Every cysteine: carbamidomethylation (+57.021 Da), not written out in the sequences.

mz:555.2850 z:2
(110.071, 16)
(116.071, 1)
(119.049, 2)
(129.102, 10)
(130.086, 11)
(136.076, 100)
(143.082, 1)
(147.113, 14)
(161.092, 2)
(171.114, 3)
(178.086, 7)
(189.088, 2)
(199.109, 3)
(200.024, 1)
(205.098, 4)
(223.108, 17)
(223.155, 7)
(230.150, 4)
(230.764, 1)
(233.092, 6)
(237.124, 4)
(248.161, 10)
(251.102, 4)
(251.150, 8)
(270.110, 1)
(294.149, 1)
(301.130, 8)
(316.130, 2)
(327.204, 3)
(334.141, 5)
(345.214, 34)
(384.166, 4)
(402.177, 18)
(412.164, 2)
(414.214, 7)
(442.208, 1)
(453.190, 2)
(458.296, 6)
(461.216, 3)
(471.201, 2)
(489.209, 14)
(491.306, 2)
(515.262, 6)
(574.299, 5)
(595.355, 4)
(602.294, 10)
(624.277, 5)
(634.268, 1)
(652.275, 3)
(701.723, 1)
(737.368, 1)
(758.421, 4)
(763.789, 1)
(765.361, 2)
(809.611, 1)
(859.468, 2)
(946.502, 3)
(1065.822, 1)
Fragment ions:
136.076  Imm-Y
345.214  y3
402.177  int(TYH)
223.108  a2
110.071  Imm-H
147.113  y1
489.209  int(STYH)
130.086  y1-NH3
129.102  y1-H2O
248.161  y2
251.150  int(HI)
301.130  int(YH)
223.155  int(HI-CO)
414.214  int(YHI)
233.092  b2-H2O
515.262  int(TYHI)
458.296  y4
624.277  a5
334.141  b3-H2O
251.102  b2
384.166  int(TYH-H2O)
230.150  y2-H2O
595.355  y5
758.421  y6
652.275  b5
199.109  int(PT)
327.204  y3-H2O
946.502  y8
171.114  int(PT-CO)
859.468  y7
765.361  b6
189.088  int(ST)
161.092  int(ST-CO)
737.368  a6
634.268  b5-H2O
Match: YSTYHIPTK - 0.99
Modified residues: none; Molecular formula: C52H76N12O15; Matched intensity: 86%; Backbone bonds with an ion: 8 of 8; Organism: Homo sapiens; Precursor neutral mass: 1108.555 Da; Stretches of unproven order: none

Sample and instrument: Species of origin: Homo sapiens. Proteins were digested with trypsin. Method used for fragmentation: HCD.